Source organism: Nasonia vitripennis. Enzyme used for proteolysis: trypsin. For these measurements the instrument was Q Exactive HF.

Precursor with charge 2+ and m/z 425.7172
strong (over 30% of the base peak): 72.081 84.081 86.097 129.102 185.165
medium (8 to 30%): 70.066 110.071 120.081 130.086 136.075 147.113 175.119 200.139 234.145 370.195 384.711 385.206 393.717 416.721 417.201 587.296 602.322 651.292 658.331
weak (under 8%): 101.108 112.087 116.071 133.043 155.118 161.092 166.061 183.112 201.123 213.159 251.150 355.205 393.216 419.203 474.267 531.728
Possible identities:
- KATMPM(ox)R, leaning, 75%
- KATM(ox)PMR, doubtful, 15%
Localization is not certain.
Measured neutral mass: 849.420 Da
Peaks accounted for for the leading candidate: 84.081: imm. K-NH3, 393.717: precursor-CH4SO(2+), 175.119: y1, 417.201: precursor-NH3(2+), 587.296: y5-CH4SO, 658.331: y6-CH4SO, 70.066: imm. P, 200.139: b2, 651.292: y5, 101.108: a1, 183.112: b2-NH3, 419.203: y3, 112.087: imm. R-NH3